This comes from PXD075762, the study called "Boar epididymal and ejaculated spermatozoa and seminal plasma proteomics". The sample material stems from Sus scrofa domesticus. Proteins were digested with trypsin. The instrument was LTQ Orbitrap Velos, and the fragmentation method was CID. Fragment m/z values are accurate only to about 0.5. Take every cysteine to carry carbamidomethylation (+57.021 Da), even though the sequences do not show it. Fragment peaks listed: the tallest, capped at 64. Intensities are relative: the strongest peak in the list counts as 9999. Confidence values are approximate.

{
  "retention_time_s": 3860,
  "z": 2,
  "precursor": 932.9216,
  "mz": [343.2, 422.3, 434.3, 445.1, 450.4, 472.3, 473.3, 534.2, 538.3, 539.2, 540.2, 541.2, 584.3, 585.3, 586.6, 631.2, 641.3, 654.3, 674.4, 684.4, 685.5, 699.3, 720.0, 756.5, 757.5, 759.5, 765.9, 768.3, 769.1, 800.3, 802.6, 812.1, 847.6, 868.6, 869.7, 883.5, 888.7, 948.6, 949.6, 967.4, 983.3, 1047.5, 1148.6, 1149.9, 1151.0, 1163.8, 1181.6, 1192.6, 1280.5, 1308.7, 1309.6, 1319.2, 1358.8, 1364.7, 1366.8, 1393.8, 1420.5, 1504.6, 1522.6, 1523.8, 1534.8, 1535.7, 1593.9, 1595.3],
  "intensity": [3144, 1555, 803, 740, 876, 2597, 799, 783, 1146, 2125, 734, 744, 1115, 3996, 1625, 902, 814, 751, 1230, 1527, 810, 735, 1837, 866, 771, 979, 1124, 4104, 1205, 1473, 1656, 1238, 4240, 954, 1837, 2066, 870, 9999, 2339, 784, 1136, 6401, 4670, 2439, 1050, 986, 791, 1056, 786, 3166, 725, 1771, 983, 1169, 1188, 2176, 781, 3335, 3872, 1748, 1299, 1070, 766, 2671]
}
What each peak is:
343.2	y3
472.3	y4
585.3	y5
684.4	y6
847.6	y7
948.6	y8
1047.5	y9
1148.6	y10
1308.7	y11
1534.8	y13
768.3	y13^2+
1181.6	b11
1280.5	b12
1393.8	b13
1522.6	b14
1593.9	b15
1420.5	y12-NH3
802.6	y14-H2O^2+
539.2	b6-H2O
699.3	b7-H2O
800.3	b8-H2O
1504.6	b14-H2O
473.3	y4 M+1
540.2	b6-H2O M+1
685.5	y6 M+1
949.6	y8 M+1
1309.6	y11 M+1
1535.7	y13 M+1
Suggested sequence: AGDSPECTVTM(+31.99)VLEAPR
ID confidence: 0.90
Other candidates: nothing close
Modified residues: dioxidation on M11 | Formula: C75H125N21O30S2 | Calculated mass: 1863.8343 Da | Backbone bonds with an ion: 11 of 16 | Observed mass: 1863.829 Da | Order not fixed by the main ion series: A1-S4, P5-E6, P16-R17